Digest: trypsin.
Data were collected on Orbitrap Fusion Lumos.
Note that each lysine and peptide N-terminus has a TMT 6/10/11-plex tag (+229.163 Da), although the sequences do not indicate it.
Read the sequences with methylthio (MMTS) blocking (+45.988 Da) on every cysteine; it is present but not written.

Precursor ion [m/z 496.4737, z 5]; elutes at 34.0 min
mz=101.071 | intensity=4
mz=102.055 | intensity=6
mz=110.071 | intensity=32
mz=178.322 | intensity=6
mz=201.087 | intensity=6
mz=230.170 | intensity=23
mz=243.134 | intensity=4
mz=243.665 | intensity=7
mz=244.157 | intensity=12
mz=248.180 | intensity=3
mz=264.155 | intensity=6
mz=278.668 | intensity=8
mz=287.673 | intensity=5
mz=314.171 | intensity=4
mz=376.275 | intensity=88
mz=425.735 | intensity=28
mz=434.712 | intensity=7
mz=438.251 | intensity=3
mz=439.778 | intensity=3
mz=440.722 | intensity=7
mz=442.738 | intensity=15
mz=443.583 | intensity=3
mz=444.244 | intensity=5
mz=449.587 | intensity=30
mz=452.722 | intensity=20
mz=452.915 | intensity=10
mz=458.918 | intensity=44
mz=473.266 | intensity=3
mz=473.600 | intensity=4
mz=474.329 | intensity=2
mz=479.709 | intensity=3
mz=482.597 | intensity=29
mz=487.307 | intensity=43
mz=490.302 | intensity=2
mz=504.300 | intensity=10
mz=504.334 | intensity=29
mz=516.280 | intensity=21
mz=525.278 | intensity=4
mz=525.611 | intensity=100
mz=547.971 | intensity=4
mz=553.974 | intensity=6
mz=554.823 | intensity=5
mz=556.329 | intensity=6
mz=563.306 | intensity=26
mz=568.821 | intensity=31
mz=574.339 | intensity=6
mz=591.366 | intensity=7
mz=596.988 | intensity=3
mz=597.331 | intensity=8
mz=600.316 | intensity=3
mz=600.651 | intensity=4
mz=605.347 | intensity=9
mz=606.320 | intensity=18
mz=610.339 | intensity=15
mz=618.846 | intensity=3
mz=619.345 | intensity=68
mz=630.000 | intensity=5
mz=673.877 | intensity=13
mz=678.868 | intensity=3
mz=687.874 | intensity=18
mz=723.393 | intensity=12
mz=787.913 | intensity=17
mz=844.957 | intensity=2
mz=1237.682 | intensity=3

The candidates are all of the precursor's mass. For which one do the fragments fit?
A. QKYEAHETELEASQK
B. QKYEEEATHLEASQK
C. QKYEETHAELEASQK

C fits best. b and y ion matches: 12 for A, 11 for B and 17 for C.

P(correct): 99%
Marked peaks: b9+++ (525.611) | y1+ (376.275) | b6++ (619.345) | b7+++ (458.918) | y2-NH3+ (487.307) | H immonium (110.071) | b5++ (568.821) | y2+ (504.334) | b8+++ (482.597) | b10+++ (563.306) | cleaved tag (230.170) | b7++ (687.874) | b11+++ (606.320) | b9++ (787.913) | b6-H2O++ (610.339) | y2-NH3++ (244.157) | b8++ (723.393) | b4++ (504.300) | y3+ (591.366) | y3-NH3+ (574.339) | E immonium (102.055) | internal AE (201.087) | b12+++ (630.000) | y3-NH3++ (287.673) | internal EL (243.134) | Q immonium (101.071) | internal AEL (314.171) | b7-H2O++ (678.868) | b3++ (439.778) | b6+ (1237.682)